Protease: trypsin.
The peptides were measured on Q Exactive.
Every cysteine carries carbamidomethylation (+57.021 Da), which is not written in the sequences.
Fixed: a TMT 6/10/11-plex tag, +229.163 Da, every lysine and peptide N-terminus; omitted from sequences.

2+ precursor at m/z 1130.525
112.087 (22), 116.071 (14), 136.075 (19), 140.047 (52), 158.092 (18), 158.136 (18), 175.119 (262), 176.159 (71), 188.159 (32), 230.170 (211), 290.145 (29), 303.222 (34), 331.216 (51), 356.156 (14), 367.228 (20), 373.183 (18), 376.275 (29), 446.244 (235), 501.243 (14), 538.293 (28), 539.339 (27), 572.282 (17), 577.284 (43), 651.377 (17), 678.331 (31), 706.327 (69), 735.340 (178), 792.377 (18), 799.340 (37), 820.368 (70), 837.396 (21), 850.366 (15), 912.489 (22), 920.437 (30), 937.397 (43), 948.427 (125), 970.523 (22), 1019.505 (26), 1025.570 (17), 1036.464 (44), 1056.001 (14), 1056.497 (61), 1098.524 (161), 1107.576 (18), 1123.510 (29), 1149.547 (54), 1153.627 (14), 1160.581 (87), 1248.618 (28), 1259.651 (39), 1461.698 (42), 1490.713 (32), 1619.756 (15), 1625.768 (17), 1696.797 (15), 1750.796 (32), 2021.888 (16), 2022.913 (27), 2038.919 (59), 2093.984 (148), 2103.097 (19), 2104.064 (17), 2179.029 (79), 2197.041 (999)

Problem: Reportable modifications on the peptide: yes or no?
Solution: Yes, the following: oxidation on M15.

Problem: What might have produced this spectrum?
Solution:
- TDMENQVIVSDYAQM(ox)DR (0.99)

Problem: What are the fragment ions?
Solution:
y_1 175.119
y_2 290.145
y_6 799.340
b_1 331.216
b_2 446.244
b_3 577.284
b_4 706.327
b_5 820.368
b_6 948.427
b_8 1160.581
b_9 1259.651
b_11 1461.698
y_1-NH3 158.092
y_3-CH4SO 373.183
y_4-CH4SO 501.243
y_5-CH4SO 572.282
y_6-CH4SO 735.340
y_7-CH4SO 850.366
y_8-CH4SO 937.397
y_9-CH4SO 1036.464
y_10-CH4SO 1149.547
y_11-CH4SO 1248.618
y_13-CH4SO 1490.713
y_14-CH4SO 1619.756
y_15-CH4SO 1750.796
a_1 303.222
a_4 678.331
a_5 792.377
a_6 920.437
precursor-CH4SO^2 1098.524
immonium R-NH3 112.087
immonium Y 136.075
whole tag 230.170

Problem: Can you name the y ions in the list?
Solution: y1, y2 and y6.

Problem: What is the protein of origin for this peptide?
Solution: T-complex protein 1 subunit delta (NEMVEDRAFT_v1g176357, A7T288), residues 206 to 222.

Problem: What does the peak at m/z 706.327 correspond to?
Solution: The m/z 706.327 peak is b_4, meaning the first 4 residues (TDME), charge 1+.